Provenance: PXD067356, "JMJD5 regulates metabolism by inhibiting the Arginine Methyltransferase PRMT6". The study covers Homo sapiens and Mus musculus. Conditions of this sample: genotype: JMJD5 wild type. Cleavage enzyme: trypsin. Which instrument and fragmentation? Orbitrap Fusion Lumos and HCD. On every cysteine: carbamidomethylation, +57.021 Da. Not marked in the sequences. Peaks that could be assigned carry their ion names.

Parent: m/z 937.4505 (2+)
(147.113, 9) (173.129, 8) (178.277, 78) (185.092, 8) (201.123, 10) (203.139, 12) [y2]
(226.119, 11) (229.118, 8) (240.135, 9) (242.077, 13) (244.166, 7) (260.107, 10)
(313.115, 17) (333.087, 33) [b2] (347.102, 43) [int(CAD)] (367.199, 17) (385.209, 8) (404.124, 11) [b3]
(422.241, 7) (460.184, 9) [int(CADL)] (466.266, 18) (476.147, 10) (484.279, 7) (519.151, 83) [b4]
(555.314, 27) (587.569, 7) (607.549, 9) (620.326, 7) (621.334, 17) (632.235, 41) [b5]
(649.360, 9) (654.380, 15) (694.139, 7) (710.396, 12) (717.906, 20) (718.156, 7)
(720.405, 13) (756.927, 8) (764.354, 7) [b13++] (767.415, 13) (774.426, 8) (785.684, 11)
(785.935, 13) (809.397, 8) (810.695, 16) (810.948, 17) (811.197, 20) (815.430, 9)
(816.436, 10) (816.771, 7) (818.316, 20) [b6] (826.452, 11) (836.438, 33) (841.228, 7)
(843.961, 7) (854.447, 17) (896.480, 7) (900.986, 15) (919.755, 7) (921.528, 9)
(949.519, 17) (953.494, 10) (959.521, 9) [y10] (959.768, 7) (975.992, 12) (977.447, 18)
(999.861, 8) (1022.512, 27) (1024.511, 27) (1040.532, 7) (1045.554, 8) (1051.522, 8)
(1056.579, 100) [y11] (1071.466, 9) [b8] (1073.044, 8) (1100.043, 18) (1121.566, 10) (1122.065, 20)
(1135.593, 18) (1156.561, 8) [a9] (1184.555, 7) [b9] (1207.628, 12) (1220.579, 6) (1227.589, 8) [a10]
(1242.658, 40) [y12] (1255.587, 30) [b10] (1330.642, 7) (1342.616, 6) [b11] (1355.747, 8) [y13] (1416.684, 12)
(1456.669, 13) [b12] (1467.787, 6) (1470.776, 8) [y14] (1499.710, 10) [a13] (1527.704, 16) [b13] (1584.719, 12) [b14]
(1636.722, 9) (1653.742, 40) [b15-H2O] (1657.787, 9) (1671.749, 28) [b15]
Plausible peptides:
1. [Carbamyl]-ECADLWPRIASNAGSIA, fairly high
PTMs: carbamylation on the N-terminus
Molecular formula: C79H124N24O27S
Theoretical neutral mass: 1872.8788 Da
Share of listed intensity explained: 39%
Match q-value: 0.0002
From protein: Large ribosomal subunit protein uL14 (RPL23, P62829)
Protein positions: 124-140
Organism: Homo sapiens